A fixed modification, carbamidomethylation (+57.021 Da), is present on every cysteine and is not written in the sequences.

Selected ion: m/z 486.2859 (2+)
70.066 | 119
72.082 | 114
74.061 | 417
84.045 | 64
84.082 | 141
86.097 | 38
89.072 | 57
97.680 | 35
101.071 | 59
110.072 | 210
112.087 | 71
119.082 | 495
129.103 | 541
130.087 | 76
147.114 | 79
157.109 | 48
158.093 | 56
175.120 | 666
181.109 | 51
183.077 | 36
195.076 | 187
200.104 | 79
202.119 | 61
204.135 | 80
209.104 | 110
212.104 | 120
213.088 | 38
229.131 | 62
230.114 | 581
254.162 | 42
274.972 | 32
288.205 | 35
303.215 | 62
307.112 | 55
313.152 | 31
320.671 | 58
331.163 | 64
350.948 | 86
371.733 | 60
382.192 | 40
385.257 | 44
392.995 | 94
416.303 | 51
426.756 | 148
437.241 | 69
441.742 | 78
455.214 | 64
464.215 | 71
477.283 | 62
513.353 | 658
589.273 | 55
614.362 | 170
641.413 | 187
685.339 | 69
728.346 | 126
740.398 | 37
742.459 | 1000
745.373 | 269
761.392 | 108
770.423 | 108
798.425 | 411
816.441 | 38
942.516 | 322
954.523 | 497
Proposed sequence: TQTQPLRK
Reliability: confident, 99%
Other possibilities: none
PTMs: none
Precursor mass error: +1.3 ppm
Matched intensity: 47%
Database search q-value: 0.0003
Precursor neutral mass: 970.557 Da
Order not fixed by the main ion series: T1-Q2
Fragment assignments: y(6) (742.459), y(4) (513.353), b(2) (230.114), y(1)-H2O (129.103), a(1) (74.061), y(5) (641.413), y(7)-H2O(2+) (426.756), K-NH3 immonium (84.082), b(2)-H2O (212.104), P immonium (70.066), y(1) (147.114), y(1)-NH3 (130.087), R-NH3 immonium (112.087), b(3) (331.163), Q-NH3 immonium (84.045), y(2) (303.215), precursor-H2O(2+) (477.283), a(2) (202.119), y(6)(2+) (371.733), Q immonium (101.071), y(3) (416.303), L/I immonium (86.097), b(2)-NH3 (213.088), b(3)-H2O (313.152)

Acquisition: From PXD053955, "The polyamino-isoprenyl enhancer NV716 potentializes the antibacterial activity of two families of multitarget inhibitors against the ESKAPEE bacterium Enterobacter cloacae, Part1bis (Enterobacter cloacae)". Taxonomy: Enterobacter cloacae. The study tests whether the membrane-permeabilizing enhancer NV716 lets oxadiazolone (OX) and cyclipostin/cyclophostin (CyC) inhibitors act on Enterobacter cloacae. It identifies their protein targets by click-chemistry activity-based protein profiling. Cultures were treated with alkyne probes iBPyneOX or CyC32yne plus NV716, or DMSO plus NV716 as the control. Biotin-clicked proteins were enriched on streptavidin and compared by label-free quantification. Experimental condition: strain: ATCC 23355; material: cell lysate; extract: streptavidin enrichment of click-labelled proteins. Proteolysis: trypsin. The spectra were recorded on Q Exactive Plus. Note that fragments of known charge are reported as if singly charged.